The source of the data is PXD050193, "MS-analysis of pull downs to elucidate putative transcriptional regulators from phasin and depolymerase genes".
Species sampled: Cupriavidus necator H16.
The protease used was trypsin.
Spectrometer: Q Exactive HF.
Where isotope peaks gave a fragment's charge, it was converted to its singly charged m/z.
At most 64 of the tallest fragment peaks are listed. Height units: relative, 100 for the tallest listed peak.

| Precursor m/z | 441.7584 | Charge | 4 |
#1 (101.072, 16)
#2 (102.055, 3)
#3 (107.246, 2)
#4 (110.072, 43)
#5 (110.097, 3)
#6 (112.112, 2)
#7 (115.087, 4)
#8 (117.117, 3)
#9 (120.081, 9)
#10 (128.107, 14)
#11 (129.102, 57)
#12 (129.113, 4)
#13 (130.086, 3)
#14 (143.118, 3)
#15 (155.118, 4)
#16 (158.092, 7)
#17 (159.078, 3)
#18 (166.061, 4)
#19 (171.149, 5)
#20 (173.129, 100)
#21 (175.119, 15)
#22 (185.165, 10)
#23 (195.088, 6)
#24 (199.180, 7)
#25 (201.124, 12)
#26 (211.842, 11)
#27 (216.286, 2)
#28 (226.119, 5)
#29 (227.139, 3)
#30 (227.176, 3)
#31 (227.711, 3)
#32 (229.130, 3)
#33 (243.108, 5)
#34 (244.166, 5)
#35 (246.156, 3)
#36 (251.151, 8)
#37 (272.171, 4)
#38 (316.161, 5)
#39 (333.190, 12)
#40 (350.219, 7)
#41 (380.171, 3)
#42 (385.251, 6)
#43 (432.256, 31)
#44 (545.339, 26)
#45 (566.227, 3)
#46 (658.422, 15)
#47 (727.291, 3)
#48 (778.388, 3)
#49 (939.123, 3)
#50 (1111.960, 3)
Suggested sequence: TVVLHGGQADKLIVSAR - probable
Molecular formula: C77H134N24O23; Calculated monoisotopic mass: 1763.0054 Da; Intensity explained: 66%; Backbone bonds with an ion: 7 of 16
Peak identities:
a2+ 173.13
imm(H) 110.07
y4+ 432.26
y5+ 545.34
imm(Q) 101.07
y1+ 175.12
y6+ 658.42
b2+ 201.12
y3+ 333.19
int LH 251.15
int LI-CO 199.18
y1-NH3+ 158.09
int VLH 350.22
int HG 195.09
y7-NH3++ 385.25
y3-NH3+ 316.16
int GGQ 243.11
imm(R) 129.11
int SA 159.08
int LI 227.18
y2-NH3+ 229.13
int HGGQ 380.17
y2+ 246.16